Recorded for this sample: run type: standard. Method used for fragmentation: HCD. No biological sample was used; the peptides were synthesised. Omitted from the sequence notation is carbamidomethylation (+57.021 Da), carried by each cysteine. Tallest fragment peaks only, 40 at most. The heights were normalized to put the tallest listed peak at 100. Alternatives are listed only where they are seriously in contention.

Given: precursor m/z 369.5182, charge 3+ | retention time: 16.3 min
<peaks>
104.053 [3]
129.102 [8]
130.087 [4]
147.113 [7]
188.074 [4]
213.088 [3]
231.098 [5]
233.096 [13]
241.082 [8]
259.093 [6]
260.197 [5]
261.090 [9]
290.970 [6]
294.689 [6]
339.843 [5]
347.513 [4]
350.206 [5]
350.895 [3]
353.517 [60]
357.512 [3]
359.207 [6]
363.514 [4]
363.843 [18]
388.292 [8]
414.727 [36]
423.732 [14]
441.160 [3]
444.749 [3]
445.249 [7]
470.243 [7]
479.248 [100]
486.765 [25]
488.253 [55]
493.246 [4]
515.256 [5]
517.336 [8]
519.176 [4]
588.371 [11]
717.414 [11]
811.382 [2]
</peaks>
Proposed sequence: MEEEAEKLK [confident, 99%]
Modifications: none
Elemental formula: C46H79N11O18S
Precursor error: +0.2 ppm
Intensity explained: 71%
Bond coverage: 8 of 8
Neutral mass: 1105.533 Da
Order not fixed by the main ion series: none
Peaks accounted for: 104.053 Imm-M, 129.102 y1-H2O, 130.087 y1-NH3, 147.113 y1, 231.098 EE-CO internal, 233.096 a2, 241.082 EE-H2O internal, 259.093 EE internal, 260.197 y2, 261.090 b2, 294.689 y5++, 350.206 y6-H2O++, 359.207 y6++, 363.514 parent-H2O+++, 363.843 parent-NH3+++, 388.292 y3, 414.727 y7-H2O++, 423.732 y7++, 479.248 y8-H2O++, 488.253 y8++, 517.336 y4, 519.176 b4, 588.371 y5, 717.414 y6